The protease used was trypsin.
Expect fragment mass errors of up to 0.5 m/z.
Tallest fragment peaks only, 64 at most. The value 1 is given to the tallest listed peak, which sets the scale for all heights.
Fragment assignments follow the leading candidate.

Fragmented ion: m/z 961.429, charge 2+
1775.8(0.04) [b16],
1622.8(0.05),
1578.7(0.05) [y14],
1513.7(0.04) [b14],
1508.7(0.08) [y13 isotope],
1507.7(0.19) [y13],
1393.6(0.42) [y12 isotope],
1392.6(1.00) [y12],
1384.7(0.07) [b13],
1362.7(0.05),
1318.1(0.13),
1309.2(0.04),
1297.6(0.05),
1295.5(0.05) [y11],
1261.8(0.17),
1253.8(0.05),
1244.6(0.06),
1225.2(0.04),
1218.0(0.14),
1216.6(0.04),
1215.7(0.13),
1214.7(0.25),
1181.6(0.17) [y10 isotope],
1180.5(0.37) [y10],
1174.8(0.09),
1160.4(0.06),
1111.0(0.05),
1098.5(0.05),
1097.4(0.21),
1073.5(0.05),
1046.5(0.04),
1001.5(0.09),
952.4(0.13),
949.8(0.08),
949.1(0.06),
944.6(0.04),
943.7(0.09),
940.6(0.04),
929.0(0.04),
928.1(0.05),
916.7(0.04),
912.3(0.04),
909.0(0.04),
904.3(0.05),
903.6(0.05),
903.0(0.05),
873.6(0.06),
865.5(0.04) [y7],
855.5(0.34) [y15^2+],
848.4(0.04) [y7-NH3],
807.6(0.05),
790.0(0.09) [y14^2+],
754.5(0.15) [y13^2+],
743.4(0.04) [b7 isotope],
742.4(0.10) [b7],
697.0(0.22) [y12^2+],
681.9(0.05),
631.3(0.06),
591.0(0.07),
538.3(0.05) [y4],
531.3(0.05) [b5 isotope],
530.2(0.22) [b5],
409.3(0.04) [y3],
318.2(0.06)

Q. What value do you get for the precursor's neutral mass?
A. The expression (m/z − 1.00728) × 2 evaluates to 1920.843 Da.

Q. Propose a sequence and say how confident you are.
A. VLMADPDPMSNNVEMMK (near certain, 99%)

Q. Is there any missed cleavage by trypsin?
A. No site was missed.

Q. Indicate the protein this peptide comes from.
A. Neutral and basic amino acid transport protein rBAT (CGI_10008705, K1PSG6), residues 343 to 359 (shared; other genes: 3).

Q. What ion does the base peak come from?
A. Identity of m/z 1392.6: y12 - the last 12 residues (PDPMSNNVEMMK), charge 1+.